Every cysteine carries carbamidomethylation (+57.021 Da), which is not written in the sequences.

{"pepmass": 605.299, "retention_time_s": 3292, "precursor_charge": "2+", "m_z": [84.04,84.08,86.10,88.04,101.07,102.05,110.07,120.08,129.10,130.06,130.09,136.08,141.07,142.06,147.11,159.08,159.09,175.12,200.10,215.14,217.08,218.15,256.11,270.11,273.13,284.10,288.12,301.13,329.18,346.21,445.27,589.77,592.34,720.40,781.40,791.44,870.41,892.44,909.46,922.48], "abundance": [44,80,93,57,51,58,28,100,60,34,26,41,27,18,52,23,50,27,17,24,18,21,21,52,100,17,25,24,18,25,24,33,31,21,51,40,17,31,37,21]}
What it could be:
#1 ASEMAQFVQAK (99%)
Mods: none; Formula: C52H84N14O17S; Matched intensity: 52%; Bonds covered: 9 of 10; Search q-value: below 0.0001; Protein's organism: Sparus aurata; Measured neutral mass: 1208.583 Da
What each peak is: E-H2O immonium (84.04), K-NH3 immonium (84.08), Q immonium (101.07), E immonium (102.05), F immonium (120.08), y1-H2O (129.10), y1-NH3 (130.09), b2-H2O (141.07), y1 (147.11), b2 (159.08), y2 (218.15), b3-H2O (270.11), b3 (288.12), y3-NH3 (329.18), y3 (346.21), y4 (445.27), y5 (592.34), y6 (720.40), y7 (791.44), y8 (922.48)

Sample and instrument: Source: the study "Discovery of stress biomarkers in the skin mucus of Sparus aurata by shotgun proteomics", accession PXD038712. Origin (species): Sparus aurata. Experimental condition: material: skin mucus; treatment: hypoxia. Digestion: trypsin. The spectra were recorded on Q Exactive.